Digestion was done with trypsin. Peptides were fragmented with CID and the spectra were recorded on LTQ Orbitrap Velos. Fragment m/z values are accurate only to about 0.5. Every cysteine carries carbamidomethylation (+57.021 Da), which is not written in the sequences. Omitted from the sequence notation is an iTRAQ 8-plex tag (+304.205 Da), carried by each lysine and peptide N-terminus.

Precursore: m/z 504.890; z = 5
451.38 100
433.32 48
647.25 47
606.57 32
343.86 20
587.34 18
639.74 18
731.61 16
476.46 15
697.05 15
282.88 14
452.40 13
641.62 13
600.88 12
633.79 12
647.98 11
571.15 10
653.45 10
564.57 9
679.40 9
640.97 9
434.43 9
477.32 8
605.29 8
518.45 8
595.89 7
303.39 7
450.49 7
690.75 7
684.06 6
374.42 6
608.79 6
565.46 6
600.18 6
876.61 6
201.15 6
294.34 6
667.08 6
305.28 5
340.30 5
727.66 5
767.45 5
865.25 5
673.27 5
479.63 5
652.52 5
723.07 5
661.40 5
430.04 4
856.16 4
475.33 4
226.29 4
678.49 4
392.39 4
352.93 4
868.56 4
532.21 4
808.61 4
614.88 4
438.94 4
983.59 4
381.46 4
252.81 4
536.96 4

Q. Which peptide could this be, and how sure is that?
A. QATVGDVNTDRPGLLDLK, firm

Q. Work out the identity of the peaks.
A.
282.88: y2²⁺
433.32: b1
434.43: b1 iso1
451.38: y1
452.40: y1 iso1
476.46: a2
564.57: y2
595.89: b9²⁺
605.29: b3
606.57: y14³⁺
639.74: y15³⁺
653.45: b10²⁺
679.40: y3
697.05: y17³⁺
731.61: b11²⁺
808.61: b13²⁺
865.25: b14²⁺
876.61: b6

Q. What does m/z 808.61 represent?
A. m/z 808.61 is due to b13²⁺, that is, the first 13 residues (QATVGDVNTDRPG), charge 2+.

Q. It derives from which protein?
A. Acyl-CoA-binding protein (Dbi, P11030, Rattus norvegicus), residues 34 to 51 (other genes whose proteins hold it: 2).

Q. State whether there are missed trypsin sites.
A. It has none.